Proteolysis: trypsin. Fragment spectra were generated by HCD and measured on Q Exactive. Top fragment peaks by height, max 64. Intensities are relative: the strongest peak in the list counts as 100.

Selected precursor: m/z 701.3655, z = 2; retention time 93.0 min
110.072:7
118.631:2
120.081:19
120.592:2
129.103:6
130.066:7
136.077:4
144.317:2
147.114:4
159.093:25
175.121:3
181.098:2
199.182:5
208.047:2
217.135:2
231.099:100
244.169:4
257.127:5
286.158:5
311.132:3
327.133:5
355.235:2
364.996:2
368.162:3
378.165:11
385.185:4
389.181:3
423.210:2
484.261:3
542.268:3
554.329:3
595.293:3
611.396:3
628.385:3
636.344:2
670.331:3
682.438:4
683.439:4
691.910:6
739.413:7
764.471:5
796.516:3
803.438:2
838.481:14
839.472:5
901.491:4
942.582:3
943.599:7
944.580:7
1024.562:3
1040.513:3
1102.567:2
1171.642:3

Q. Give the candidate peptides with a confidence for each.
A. IIQQAGQVWFPD
Est. probability: 0.99

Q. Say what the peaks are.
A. y2 231.099, imm. W 159.093, imm. F 120.081, b8 838.481, y3 378.165, b7 739.413, int QQ 257.127, a2 199.182, int VW 286.158, int QQAG 385.185, b9 1024.562, b5 554.329, b10 1171.642, b3 355.235

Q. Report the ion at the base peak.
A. The ion y2 gives the peak at m/z 231.099; it corresponds to the last 2 residues (PD), charge 1+.

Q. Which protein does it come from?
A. Acetyl-CoA carboxylase 1 (ACACA, Q13085), residues 2010 to 2021; the same sequence is also encoded elsewhere (other genes: 1).